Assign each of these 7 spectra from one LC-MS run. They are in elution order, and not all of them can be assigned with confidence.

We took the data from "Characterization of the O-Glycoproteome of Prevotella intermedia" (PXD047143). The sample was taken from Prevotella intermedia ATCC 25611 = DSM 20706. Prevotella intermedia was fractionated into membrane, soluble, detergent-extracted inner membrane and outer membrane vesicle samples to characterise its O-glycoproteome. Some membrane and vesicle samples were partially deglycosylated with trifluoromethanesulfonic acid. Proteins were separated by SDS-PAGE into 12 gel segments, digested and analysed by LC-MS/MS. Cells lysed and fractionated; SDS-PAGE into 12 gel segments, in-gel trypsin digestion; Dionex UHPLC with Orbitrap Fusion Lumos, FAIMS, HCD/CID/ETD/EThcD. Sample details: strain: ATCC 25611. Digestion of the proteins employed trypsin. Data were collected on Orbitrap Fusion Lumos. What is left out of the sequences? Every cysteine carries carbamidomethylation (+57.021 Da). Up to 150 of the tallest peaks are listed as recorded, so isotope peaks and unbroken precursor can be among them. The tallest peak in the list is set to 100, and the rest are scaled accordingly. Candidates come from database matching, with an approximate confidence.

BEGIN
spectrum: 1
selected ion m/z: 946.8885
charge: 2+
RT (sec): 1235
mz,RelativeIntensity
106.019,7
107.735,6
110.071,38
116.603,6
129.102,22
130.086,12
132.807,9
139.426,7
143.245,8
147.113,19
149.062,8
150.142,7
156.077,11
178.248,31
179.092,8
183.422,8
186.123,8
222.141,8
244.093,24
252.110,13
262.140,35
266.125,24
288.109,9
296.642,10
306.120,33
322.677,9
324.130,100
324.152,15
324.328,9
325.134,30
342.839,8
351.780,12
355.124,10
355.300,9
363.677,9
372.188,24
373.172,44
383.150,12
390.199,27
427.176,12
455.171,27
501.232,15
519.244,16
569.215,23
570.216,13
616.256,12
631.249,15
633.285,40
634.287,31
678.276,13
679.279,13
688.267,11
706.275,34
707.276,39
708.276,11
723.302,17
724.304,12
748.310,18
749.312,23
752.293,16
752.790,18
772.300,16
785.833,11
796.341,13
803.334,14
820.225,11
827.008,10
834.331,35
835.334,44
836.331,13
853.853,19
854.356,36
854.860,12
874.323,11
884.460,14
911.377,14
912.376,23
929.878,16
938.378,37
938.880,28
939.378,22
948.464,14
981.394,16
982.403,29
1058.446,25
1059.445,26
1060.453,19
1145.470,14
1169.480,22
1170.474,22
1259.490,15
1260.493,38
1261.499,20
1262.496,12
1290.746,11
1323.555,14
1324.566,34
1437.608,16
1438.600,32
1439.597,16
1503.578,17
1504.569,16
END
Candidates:
  GEHMNHQFYDNEQDK selected as M+1 (99%)
Modifications: none
Fragment matches: imm(H) 110.071 | y1-H2O 129.102 | y1-NH3 130.086 | y1 147.113 | int. NE 244.093 | int. NH 252.110 | y2 262.140 | int. HQ 266.125 | b3-H2O 306.120 | b3 324.130 | b3 M+1 325.134 | y3-H2O 372.188 | y3-NH3 373.172 | int. HMN 383.150 | y3 390.199 | a4 427.176 | b4 455.171 | y4-H2O 501.232 | y4 519.244 | b5 569.215 | b5 M+1 570.216 | y5-NH3 616.256 | y5 633.285 | y5 M+1 634.287 | a6 678.276 | a6 M+1 679.279 | b6-H2O 688.267 | b6 706.275 | b6 M+1 707.276 | b6 M+2 708.276 | y6 748.310 | y6 M+1 749.312 | b7 834.331 | b7 M+1 835.334 | b7 M+2 836.331 | y7 911.377 | y7 M+1 912.376 | b8 981.394 | b8 M+1 982.403 | y8 1058.446 | y8 M+1 1059.445 | y8 M+2 1060.453 | y9-NH3 1169.480 | y9-NH3 M+1 1170.474 | b10 1259.490 | b10 M+1 1260.493 | b10 M+2 1261.499 | b10 M+3 1262.496 | y10 1323.555 | y10 M+1 1324.566 | y11 1437.608 | y11 M+1 1438.600 | y11 M+2 1439.597

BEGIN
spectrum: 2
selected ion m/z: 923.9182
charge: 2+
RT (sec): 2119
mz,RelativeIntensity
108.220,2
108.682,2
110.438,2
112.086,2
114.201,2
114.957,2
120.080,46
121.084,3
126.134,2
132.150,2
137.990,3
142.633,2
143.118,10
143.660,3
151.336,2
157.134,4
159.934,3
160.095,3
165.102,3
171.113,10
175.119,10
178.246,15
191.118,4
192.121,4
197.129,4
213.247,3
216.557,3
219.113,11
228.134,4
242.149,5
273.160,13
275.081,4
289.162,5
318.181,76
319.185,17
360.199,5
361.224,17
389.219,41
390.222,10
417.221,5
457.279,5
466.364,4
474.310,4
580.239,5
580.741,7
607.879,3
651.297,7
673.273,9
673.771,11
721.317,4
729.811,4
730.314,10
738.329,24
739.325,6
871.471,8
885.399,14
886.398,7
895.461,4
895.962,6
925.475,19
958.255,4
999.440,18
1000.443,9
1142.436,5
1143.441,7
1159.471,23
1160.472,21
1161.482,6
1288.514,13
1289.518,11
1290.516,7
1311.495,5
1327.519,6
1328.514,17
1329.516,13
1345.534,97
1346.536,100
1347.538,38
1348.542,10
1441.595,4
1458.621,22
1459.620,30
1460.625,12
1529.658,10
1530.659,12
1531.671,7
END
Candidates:
  GLFAIGECNFSD(-h2o)HGANR (85%)
Modifications: dehydration on D12; Protein's organism: Prevotella intermedia
Fragment matches: imm(R-NH3) 112.086 | imm(F) 120.080 | imm(F) M+1 121.084 | a2 143.118 | b2 171.113 | y1 175.119 | int. FA-CO 191.118 | int. FA 219.113 | int. AIG 242.149 | int. CN 275.081 | y2 289.162 | b3 318.181 | b3 M+1 319.185 | y3 360.199 | a4 361.224 | b4 389.219 | b4 M+1 390.222 | y4 417.221 | y10++ 580.239 | y6 651.297 | y12++ 673.273 | y12++ M+1 673.771 | y13++ 729.811 | y7 738.329 | y8 885.399 | y8 M+1 886.398 | y9 999.440 | y9 M+1 1000.443 | y10-NH3 1142.436 | y10-NH3 M+1 1143.441 | y10 1159.471 | y10 M+1 1160.472 | y10 M+2 1161.482 | y11 1288.514 | y11 M+1 1289.518 | y11 M+2 1290.516 | y12-H2O 1327.519 | y12-NH3 1328.514 | y12-NH3 M+1 1329.516 | y12 1345.534 | y12 M+1 1346.536 | y12 M+2 1347.538 | y12 M+3 1348.542 | y13-NH3 1441.595 | y13 1458.621 | y13 M+1 1459.620 | y13 M+2 1460.625 | y14 1529.658 | y14 M+1 1530.659 | y14 M+2 1531.671

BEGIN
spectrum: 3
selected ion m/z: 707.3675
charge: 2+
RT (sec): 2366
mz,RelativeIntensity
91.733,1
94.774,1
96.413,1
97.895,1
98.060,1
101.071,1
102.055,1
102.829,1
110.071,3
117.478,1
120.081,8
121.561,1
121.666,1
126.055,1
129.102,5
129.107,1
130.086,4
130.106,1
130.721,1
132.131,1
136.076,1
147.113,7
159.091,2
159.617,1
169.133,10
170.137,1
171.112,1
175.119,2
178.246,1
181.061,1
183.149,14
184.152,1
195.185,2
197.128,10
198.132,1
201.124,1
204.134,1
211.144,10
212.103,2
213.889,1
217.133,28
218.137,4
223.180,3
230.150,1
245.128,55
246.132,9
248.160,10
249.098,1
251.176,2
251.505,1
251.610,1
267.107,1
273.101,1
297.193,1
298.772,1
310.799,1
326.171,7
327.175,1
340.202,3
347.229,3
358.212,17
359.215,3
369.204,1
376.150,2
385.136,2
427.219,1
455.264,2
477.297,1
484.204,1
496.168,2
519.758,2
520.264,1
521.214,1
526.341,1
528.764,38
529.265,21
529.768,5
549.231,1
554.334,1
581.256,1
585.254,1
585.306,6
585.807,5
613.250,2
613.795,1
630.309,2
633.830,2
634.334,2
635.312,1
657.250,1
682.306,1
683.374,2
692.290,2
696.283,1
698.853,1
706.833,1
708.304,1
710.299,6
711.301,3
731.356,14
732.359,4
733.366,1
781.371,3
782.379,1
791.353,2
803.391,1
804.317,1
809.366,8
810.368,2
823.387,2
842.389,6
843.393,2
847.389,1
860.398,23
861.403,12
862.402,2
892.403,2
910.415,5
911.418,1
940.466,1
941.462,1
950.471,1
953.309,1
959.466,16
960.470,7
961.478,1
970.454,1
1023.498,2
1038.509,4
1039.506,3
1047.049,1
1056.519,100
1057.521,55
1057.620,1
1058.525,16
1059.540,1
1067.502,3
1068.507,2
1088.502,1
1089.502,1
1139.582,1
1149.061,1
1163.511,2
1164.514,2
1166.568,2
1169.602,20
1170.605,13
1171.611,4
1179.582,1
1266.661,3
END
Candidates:
  FPLPVETN(-nh3)GEVTK (70%)
Fragment matches: imm(E) 102.055 | imm(F) 120.081 | y1-H2O 129.102 | y1-NH3 130.086 | y1-H2O M+1 130.106 | y1 147.113 | int. PV-CO 169.133 | int. PV-CO M+1 170.137 | int. PL-CO 183.149 | int. PL-CO M+1 184.152 | int. PV 197.128 | int. PV M+1 198.132 | int. VT 201.124 | int. PL 211.144 | a2 217.133 | a2 M+1 218.137 | y2-H2O 230.150 | b2 245.128 | b2 M+1 246.132 | y2 248.160 | int. PVE 326.171 | int. PVE M+1 327.175 | b3-H2O 340.202 | y3 347.229 | b3 358.212 | b3 M+1 359.215 | int. ETN(-nh3)G 385.136 | int. PVET 427.219 | b4 455.264 | y10-H2O++ 519.758 | y10-H2O++ M+1 520.264 | a5 526.341 | y10++ 528.764 | y10++ M+1 529.265 | y10++ M+2 529.768 | b5 554.334 | int. PVETN(-nh3)G 581.256 | y11++ 585.306 | y11++ M+1 585.807 | y6 630.309 | y12++ 633.830 | y12++ M+1 634.334 | b6 683.374 | precursor-NH3++ 698.853 | y7 731.356 | y7 M+1 732.359 | y7 M+2 733.366 | y8-H2O 842.389 | y8-H2O M+1 843.393 | y8 860.398 | y8 M+1 861.403 | y8 M+2 862.402 | y9-H2O 941.462 | y9 959.466 | y9 M+1 960.470 | y9 M+2 961.478 | y10-H2O 1038.509 | a10 1039.506 | y10 1056.519 | y10 M+1 1057.521 | y10 M+2 1058.525 | b10 1067.502 | b10 M+1 1068.507 | b11 1166.568 | y11 1169.602 | y11 M+1 1170.605 | y11 M+2 1171.611 | y12 1266.661

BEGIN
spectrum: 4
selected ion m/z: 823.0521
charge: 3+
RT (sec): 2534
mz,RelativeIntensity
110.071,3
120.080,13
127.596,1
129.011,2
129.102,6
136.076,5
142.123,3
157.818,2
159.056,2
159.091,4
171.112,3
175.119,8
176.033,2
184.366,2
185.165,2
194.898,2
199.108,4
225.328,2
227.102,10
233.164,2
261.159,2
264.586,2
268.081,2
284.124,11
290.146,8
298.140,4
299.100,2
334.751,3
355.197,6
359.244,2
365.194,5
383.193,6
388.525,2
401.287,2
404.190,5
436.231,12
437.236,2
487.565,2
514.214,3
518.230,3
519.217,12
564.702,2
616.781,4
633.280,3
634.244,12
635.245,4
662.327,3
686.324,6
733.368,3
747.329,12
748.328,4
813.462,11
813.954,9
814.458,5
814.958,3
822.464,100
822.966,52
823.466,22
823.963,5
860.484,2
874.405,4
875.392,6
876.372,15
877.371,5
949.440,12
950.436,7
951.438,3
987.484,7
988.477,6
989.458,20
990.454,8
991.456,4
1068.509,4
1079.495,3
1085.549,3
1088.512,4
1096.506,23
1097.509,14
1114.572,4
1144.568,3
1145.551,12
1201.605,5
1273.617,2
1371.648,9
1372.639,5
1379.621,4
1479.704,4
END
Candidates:
  LNHAPEATDFPEGTIELNNNDR (75%)
Fragment matches: imm(H) 110.071 | imm(F) 120.080 | y1 175.119 | int. PEG 284.124 | y2 290.146 | int. APE 298.140 | b3 365.194 | y3 404.190 | b4 436.231 | b4 M+1 437.236 | int. PEATD 514.214 | y4 518.230 | b6 662.327 | y12++ 686.324 | b7 733.368 | y7 874.405 | b9 949.440 | b9 M+1 950.436 | b9 M+2 951.438 | y8 987.484 | a10 1068.509 | b10 1096.506 | b10 M+1 1097.509 | y10 1145.551 | y12 1371.648 | b13 1379.621

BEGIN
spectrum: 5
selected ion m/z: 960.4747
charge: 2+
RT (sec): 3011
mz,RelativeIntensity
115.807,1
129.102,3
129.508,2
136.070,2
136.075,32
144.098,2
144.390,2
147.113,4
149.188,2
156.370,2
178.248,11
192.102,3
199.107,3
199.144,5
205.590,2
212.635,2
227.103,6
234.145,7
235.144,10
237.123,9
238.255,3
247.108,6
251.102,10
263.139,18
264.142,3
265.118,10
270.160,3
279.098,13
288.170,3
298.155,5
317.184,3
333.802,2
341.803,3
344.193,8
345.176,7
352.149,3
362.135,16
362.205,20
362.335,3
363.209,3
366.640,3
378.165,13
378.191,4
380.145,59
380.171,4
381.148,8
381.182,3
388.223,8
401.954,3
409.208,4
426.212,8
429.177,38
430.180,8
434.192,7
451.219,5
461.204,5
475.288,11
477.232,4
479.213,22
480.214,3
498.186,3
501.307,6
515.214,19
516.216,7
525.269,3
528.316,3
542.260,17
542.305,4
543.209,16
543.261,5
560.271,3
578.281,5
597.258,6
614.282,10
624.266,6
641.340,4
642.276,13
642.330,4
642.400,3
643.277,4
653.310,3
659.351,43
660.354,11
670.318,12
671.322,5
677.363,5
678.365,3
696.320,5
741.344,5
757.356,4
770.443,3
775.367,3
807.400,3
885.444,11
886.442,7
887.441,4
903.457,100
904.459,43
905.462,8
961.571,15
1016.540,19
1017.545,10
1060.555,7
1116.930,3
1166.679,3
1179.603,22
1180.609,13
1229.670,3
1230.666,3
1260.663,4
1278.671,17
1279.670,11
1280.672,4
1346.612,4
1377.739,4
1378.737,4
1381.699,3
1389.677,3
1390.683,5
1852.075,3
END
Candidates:
  YTDYVVYIPEW(ox)IQSK (75%)
Fragment matches: y1-H2O 129.102 | imm(Y) 136.075 | y1 147.113 | int. PE-CO 199.107 | int. VV 199.144 | int. PE 227.103 | y2 234.145 | int. YV-CO 235.144 | a2 237.123 | b2-H2O 247.108 | int. DY-CO 251.102 | int. YV 263.139 | int. YV M+1 264.142 | b2 265.118 | int. DY 279.098 | y3-H2O 344.193 | y3-NH3 345.176 | a3 352.149 | b3-H2O 362.135 | y3 362.205 | y3 M+1 363.209 | int. DYV 378.165 | b3 380.145 | b3 M+1 381.148 | int. PEW(ox) 429.177 | int. PEW(ox) M+1 430.180 | y4 475.288 | int. DYVV 477.232 | int. TDYV 479.213 | int. TDYV M+1 480.214 | a4 515.214 | a4 M+1 516.216 | int. YVVY 525.269 | int. IPEW(ox) 542.260 | b4 543.209 | int. IPEW(ox) M+1 543.261 | a5 614.282 | b5-H2O 624.266 | b5 642.276 | b5 M+1 643.277 | y5-H2O 659.351 | y5-H2O M+1 660.354 | int. PEW(ox)IQ 670.318 | int. PEW(ox)IQ M+1 671.322 | y5 677.363 | y5 M+1 678.365 | b6 741.344 | int. PEW(ox)IQS 757.356 | y7-H2O 885.444 | y7-H2O M+1 886.442 | y7-H2O M+2 887.441 | y7 903.457 | y7 M+1 904.459 | y7 M+2 905.462 | y8 1016.540 | y8 M+1 1017.545 | y9 1179.603 | y9 M+1 1180.609 | y10-H2O 1260.663 | y10 1278.671 | y10 M+1 1279.670 | y10 M+2 1280.672 | y11 1377.739 | y11 M+1 1378.737

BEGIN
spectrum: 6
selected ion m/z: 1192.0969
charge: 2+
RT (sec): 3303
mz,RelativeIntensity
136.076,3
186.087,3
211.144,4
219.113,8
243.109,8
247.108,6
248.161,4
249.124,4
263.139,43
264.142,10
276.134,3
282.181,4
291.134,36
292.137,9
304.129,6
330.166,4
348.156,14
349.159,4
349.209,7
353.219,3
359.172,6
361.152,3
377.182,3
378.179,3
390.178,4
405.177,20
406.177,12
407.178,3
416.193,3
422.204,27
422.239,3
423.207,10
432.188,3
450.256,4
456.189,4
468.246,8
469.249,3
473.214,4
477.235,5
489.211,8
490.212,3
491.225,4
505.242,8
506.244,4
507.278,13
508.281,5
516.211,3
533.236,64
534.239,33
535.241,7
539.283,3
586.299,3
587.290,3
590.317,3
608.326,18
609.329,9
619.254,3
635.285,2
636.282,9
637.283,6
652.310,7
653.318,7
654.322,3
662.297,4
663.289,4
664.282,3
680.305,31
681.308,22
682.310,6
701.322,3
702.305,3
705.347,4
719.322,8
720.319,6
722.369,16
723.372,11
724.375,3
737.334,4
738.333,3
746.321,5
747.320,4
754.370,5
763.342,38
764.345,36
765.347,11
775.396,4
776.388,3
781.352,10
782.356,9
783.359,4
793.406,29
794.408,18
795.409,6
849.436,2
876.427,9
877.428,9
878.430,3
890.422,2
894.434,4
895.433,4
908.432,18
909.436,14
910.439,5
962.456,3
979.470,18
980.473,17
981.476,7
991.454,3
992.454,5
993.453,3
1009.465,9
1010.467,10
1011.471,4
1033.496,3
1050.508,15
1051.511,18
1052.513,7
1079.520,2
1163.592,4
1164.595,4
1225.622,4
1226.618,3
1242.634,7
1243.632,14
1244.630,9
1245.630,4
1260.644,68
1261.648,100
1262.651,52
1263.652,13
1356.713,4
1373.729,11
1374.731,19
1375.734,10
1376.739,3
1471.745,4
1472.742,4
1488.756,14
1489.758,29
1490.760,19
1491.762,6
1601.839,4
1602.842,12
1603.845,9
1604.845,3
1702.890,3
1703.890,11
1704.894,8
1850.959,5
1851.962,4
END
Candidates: no reliable match

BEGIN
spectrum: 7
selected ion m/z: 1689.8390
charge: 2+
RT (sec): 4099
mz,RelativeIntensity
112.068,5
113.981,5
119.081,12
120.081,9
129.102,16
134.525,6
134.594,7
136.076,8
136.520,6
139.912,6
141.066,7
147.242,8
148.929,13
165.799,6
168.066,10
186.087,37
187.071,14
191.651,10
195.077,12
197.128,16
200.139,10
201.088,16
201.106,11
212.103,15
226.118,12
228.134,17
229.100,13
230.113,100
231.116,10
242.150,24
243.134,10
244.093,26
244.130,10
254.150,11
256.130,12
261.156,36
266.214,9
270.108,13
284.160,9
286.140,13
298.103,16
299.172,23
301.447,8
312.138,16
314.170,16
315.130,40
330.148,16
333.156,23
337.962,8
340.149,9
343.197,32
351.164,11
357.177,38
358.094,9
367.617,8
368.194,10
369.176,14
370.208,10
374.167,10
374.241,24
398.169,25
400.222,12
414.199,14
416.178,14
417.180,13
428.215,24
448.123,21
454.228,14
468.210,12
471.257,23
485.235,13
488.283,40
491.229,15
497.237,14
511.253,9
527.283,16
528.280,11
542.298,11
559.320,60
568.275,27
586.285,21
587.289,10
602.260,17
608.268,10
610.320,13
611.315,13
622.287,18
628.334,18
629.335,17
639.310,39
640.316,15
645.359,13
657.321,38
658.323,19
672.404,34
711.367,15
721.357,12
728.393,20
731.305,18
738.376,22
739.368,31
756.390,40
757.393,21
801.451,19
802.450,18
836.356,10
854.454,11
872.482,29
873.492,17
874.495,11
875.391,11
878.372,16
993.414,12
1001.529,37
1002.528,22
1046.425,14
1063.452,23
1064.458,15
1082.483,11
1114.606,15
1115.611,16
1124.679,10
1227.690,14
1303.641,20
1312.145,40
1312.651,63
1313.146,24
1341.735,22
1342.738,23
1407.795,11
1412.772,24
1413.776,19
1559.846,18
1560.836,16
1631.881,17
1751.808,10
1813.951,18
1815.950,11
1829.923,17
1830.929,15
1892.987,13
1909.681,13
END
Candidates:
  TQLQDAVPMTSGQEFN(deam)AFANLLEAEIANLNK (60%)
  TQLQDAVPMTSGQEFNAFANLLEAEIANLNK selected as M+1 (30%)
A deamidated peptide is hard to tell from a heavier isotope of the unmodified one.
Fragment matches for the leading candidate: imm(F) 120.081 | y1-H2O 129.102 | int. GQ 186.087 | int. DA 187.071 | int. VP 197.128 | int. NL-CO 200.139 | int. EA 201.088 | int. PM-CO 201.106 | b2-H2O 212.103 | int. NL 228.134 | int. PM 229.100 | b2 230.113 | b2 M+1 231.116 | int. QL 242.150 | int. LE 243.134 | int. QD 244.093 | y2-NH3 244.130 | y2 261.156 | int. DAV 286.140 | int. ANL 299.172 | int. PMT-H2O 312.138 | int. LEA 314.170 | int. QDA 315.130 | int. PMT 330.148 | int. FAN 333.156 | b3 343.197 | int. LQD 357.177 | int. QLQ 370.208 | int. TSGQ 374.167 | y3 374.241 | int. QDAV 414.199 | int. PMTS 417.180 | int. LQDA 428.215 | b4-NH3 454.228 | b4 471.257 | int. QLQD 485.235 | y4 488.283 | y5-NH3 542.298 | y5 559.320 | b5-H2O 568.275 | b5 586.285 | b5 M+1 587.289 | int. PMTSGQ 602.260 | b6-H2O 639.310 | b6-H2O M+1 640.316 | b6 657.321 | b6 M+1 658.323 | y6 672.404 | a7 728.393 | b7-H2O 738.376 | b7-NH3 739.368 | b7 756.390 | b7 M+1 757.393 | y7 801.451 | y7 M+1 802.450 | y8 872.482 | y8 M+1 873.492 | y8 M+2 874.495 | y9 1001.529 | y9 M+1 1002.528 | y10 1114.606 | y10 M+1 1115.611 | y11 1227.690 | y24++ 1312.145 | y24++ M+1 1312.651 | y24++ M+2 1313.146 | y12 1341.735 | y12 M+1 1342.738 | y13 1412.772 | y13 M+1 1413.776 | y14 1559.846 | y14 M+1 1560.836 | y17 1892.987